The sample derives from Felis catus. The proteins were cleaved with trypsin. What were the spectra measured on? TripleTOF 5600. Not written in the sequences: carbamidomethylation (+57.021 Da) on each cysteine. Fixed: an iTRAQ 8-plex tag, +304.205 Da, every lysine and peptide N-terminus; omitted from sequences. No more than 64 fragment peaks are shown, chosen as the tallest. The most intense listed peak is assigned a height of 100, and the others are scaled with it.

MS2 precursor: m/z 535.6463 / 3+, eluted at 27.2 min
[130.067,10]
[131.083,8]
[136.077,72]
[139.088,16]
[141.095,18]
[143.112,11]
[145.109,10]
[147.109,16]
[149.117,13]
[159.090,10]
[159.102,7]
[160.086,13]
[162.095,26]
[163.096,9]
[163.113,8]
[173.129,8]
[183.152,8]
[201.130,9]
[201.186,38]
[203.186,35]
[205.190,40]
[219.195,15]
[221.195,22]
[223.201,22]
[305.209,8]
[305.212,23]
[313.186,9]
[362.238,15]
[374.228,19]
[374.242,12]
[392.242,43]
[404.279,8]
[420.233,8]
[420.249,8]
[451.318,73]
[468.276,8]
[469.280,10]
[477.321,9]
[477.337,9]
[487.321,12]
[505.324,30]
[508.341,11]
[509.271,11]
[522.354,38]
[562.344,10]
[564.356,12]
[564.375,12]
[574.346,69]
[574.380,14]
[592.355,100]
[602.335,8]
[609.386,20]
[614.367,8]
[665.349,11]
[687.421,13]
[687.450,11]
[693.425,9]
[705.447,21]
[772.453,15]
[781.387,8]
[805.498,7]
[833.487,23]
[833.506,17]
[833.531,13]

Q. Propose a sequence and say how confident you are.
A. SLSLQYSAK
How sure: almost certain
Alternative assignments: none found

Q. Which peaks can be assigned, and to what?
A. {"Imm-Y": 136.077, "cleaved tag": 305.212, "b1": 392.242, "y1": 451.318, "a2": 477.337, "b2-H2O": 487.321, "b2": 505.324, "y2": 522.354, "a3": 564.375, "b3-H2O": 574.346, "b3": 592.355, "y3": 609.386, "b4-H2O": 687.421, "b4": 705.447, "y4": 772.453, "b5": 833.506}

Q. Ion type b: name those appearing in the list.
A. b1, b2, b3, b4 and b5.

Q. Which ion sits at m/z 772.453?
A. Assignment for m/z 772.453: y4, i.e. the last 4 residues (YSAK), charge 1+.

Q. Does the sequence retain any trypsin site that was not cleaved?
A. No missed sites.

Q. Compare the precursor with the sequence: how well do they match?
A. The m/z should be 535.6538 in theory, so the error is -13.9 ppm.